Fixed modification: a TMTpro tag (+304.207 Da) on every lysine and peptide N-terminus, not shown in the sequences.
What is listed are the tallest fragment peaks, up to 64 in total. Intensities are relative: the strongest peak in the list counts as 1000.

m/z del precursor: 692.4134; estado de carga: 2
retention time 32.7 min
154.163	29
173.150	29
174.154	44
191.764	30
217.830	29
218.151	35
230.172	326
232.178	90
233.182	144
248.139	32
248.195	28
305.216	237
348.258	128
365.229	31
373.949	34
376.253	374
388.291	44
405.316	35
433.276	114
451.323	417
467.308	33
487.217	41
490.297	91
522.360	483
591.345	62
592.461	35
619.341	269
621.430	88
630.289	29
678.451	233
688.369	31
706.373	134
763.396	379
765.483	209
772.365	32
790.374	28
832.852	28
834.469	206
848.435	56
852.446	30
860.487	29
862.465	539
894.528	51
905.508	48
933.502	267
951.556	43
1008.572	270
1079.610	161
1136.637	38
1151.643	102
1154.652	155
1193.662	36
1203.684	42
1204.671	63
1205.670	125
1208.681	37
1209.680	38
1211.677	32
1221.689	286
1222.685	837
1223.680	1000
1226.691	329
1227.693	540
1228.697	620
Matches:
1. AGGESGVAK - 99%
Chemical formula: C47[13C]14H104N12[15N]4O19 | Cleavages seen: 8 of 8 | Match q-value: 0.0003 | Source protein: Solute carrier family 12 member 2 (Slc12a2, P55012) | Position in protein: 117-125 | Species: Mus musculus
Fragment ions:
305.216 → whole tag
348.258 → a1
376.253 → b1
433.276 → b2
451.323 → y1
490.297 → b3
522.360 → y2
591.345 → a4
619.341 → b4
621.430 → y3
678.451 → y4
688.369 → b5-H2O
706.373 → b5
763.396 → b6
765.483 → y5
834.469 → a7
862.465 → b7
894.528 → y6
905.508 → a8
933.502 → b8
951.556 → y7
1008.572 → y8

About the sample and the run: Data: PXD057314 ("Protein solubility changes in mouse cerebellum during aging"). The sample is from Mus musculus. Conditions of this sample: run type: fraction series; material: cerebellum; fraction: 64. Protease for the digest: trypsin. Instrument: Orbitrap Exploris 480, HCD.